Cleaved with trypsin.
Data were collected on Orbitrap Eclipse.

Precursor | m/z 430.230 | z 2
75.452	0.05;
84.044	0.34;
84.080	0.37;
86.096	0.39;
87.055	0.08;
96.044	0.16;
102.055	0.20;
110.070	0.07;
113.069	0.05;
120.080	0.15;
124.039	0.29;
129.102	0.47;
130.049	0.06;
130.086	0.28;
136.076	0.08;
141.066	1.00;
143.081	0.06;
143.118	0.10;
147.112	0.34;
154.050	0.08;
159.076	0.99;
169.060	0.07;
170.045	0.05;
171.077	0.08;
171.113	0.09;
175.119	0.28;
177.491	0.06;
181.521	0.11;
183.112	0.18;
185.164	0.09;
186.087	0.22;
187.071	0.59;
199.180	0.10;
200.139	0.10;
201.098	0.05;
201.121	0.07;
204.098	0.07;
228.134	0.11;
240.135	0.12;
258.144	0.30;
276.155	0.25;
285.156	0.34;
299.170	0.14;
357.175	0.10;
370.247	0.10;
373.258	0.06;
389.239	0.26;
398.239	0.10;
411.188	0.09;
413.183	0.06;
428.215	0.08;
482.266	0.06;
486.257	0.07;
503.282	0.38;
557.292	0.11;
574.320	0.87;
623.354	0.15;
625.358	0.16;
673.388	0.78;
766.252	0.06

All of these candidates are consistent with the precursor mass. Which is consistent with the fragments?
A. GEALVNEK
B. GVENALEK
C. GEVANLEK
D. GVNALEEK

Choice C, GEVANLEK. Count of matched b and y ions: 4 for A, 4 for B, 8 for C and 2 for D.

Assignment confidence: 99%
Ion assignments:
ion	m/z
y(1)	147.112
y(2)	276.155
y(3)	389.239
y(4)	503.282
y(5)	574.320
y(6)	673.388
b(2)	187.071
b(4)	357.175
y(1)-H2O	129.102
y(1)-NH3	130.086
y(4)-NH3	486.257
y(5)-NH3	557.292
b(2)-H2O	169.060
a(2)	159.076
a(3)	258.144
internal VA-CO	143.118
internal VA	171.113
internal AN	186.087
internal NL-CO	200.139
internal NL	228.134
internal VAN	285.156
internal ANL	299.170
internal VANL	398.239
internal ANLE	428.215
imm. E-H2O	84.044
imm. K-NH3	84.080
imm. L/I	86.096
imm. N	87.055
imm. E	102.055